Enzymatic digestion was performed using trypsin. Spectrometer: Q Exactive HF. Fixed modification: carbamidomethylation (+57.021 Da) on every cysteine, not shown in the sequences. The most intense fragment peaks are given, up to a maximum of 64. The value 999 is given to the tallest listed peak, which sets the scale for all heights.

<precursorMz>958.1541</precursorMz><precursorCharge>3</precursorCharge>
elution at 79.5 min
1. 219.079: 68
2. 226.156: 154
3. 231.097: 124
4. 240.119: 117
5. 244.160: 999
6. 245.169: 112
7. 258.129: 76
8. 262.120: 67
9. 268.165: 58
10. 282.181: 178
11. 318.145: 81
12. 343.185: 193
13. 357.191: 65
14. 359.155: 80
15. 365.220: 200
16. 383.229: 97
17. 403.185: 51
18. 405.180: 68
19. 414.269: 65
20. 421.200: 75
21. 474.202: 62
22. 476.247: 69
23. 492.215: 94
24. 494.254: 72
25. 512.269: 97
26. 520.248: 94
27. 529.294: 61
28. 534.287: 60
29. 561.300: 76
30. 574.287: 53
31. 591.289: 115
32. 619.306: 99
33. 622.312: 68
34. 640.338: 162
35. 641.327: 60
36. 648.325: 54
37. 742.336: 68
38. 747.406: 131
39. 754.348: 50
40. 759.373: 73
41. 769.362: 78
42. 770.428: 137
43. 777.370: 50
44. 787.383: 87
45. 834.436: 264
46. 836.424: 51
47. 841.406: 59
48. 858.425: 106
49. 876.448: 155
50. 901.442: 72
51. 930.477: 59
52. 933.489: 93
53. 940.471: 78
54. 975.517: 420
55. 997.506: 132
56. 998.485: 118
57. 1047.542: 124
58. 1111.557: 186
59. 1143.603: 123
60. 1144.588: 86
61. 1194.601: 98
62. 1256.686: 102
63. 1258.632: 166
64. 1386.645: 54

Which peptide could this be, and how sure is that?
EKYLNEVVPALTEQFNYSSVM[+15.9949]AVPK (confidence 0.99)

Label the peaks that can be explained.
975.52 -> b8, 834.44 -> y8, 1111.56 -> y10, 282.18 -> internal-PAL, 1258.63 -> y11, 876.45 -> b7, 226.16 -> y2-H2O, 997.51 -> y9, 747.41 -> y7, 1047.54 -> y10-CH4SO, 1143.60 -> b10, 858.43 -> b7-H2O, 1256.69 -> b11, 383.23 -> internal-PALT, 512.27 -> internal-PALTE, 318.15 -> internal-VM[+15.9949]A, 359.16 -> internal-TEQ, 940.47 -> y17-H2O^2, 561.30 -> y5, 421.20 -> b3, 759.37 -> b6-H2O, 405.18 -> internal-SVM[+15.9949]A, 414.27 -> y4, 534.29 -> b4, 268.17 -> internal-VPA, 648.33 -> b5, 1386.65 -> y12, 777.37 -> b6

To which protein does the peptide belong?
Large ribosomal subunit protein uL5 (rplE, Q97SV1), residues 7 to 31.

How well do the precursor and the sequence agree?
We calculate m/z 958.1528, so the error is +1.4 ppm.

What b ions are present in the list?
b3, b4, b5, b6, b7, b8, b10 and b11.